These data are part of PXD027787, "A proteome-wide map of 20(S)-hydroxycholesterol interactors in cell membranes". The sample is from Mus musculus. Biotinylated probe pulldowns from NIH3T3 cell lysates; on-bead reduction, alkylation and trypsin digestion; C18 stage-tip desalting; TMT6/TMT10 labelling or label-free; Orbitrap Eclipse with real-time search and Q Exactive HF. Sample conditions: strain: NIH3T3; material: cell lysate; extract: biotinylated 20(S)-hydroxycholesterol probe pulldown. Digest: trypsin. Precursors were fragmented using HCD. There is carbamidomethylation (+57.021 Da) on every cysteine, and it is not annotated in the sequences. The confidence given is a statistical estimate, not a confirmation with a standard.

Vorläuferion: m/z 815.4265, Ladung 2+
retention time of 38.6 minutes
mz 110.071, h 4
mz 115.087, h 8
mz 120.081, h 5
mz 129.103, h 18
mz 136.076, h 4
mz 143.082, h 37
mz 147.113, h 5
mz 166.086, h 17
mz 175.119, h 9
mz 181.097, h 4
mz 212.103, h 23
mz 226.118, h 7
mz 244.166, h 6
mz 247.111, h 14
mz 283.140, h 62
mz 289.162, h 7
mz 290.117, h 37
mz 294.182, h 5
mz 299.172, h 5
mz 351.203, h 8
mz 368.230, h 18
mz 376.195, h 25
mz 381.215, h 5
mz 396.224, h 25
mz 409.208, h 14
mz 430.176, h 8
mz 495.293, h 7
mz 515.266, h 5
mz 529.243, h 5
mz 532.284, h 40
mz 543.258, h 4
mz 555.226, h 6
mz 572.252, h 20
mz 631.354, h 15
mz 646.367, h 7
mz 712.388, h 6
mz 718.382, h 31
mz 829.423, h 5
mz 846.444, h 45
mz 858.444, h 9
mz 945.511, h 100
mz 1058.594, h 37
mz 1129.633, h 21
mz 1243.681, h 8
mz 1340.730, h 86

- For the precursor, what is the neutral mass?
  Mass (neutral) 1628.838 Da, computed as (m/z − 1.00728) × 2.

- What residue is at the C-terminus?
  Arginine (R)

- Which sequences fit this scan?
  [Carbamyl]-VM[Oxidation]PNAIVQSVGVSGGR, 85%

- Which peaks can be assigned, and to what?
  175.119 = y1 +R; 289.162 = y3 +GG; 376.195 = y4 +S; 532.284 = y6 +GV; 631.354 = y7 +V; 718.382 = y8 +S; 846.444 = y9 +Q; 945.511 = y10 +V; 1058.594 = y11 +I; 1129.633 = y12 +A; 1243.681 = y13 +N; 1340.730 = y14 +P; 143.082 = b1 +[Carbamyl]-V; 290.117 = b2 +M[Oxidation]; 572.252 = b5 +PNA; 829.423 = y9-NH3; 226.118 = b2-CH4SO; 555.226 = b5-NH3; 115.087 = a1; 212.103 = PN internal; 283.140 = PNA internal; 299.172 = NAI internal; 396.224 = PNAI internal; 430.176 = M[Oxidation]PNA internal; 495.293 = PNAIV internal